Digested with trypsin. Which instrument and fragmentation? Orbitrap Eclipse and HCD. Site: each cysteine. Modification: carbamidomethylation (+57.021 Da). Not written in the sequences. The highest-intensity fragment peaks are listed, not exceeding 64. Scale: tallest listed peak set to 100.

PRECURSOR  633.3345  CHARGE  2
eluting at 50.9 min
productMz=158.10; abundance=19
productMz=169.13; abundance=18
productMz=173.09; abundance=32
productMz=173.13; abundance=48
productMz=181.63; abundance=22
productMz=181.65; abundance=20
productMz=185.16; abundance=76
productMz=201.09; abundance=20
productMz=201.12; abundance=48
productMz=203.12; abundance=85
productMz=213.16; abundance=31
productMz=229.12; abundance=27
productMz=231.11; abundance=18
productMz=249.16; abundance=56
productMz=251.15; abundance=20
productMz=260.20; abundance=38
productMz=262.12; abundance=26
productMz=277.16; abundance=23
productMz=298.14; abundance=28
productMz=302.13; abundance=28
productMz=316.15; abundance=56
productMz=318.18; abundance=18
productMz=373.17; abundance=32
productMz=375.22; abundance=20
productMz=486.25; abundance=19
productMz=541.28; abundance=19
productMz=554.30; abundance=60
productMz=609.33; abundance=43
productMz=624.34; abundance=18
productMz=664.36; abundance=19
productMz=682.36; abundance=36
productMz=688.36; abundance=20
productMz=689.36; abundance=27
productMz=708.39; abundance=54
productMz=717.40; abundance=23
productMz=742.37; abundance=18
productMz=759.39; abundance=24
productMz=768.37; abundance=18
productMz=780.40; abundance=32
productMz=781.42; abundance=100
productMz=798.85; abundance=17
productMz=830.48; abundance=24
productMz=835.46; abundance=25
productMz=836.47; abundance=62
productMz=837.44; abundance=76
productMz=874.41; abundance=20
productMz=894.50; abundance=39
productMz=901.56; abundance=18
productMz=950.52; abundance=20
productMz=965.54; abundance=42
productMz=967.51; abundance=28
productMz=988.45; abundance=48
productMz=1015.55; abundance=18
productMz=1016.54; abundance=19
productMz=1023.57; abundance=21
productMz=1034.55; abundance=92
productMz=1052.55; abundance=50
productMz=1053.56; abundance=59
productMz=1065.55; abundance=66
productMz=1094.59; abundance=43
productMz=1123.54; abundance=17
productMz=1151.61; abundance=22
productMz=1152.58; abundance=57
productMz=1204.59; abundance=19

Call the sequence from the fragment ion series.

Precursor m/z 633.3345, charge 2+, neutral mass 1264.654 Da.

y ions: C-terminus first, starting mass water plus a proton (19.018):
y2 260.20: +241.18 = possibly K + L/I
y3 375.22: +115.02 = D
y5 609.33: +234.11 = possibly A + Y, or F + S, or H + P
y6 708.39: +99.06 = V
y7 837.44: +129.05 = E
y8 950.52: +113.08 = L/I
y9 1065.55: +115.03 = D
y10 1152.58: +87.03 = S
Interval from the last y ion to the full peptide (MH+): 113.08 = L/I

The b series is read from the N-terminus and starts from a proton (1.007):
b2 201.12: +200.11 = possibly L/I + S, or T + V
b3 316.15: +115.03 = D

Putting the steps together: LSDLEV[234.11]D[241.18]. This is not a full sequence. I and L are not distinguished.

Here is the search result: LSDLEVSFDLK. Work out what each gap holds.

234.11 Da is SF, whose residues add up to 234.100.
241.18 Da is LK, whose residues add up to 241.179.
Calculated mass 1264.655 Da; observed 1264.654 Da.

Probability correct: 99%
Ion assignments: 837.44 (y7) | 1065.55 (y9) | 1152.58 (y10) | 316.15 (b3) | 708.39 (y6) | 988.45 (b9-H2O) | 201.12 (b2) | 173.13 (a2) | 609.33 (y5) | 260.20 (y2) | 298.14 (b3-H2O) | 375.22 (y3) | 950.52 (y8)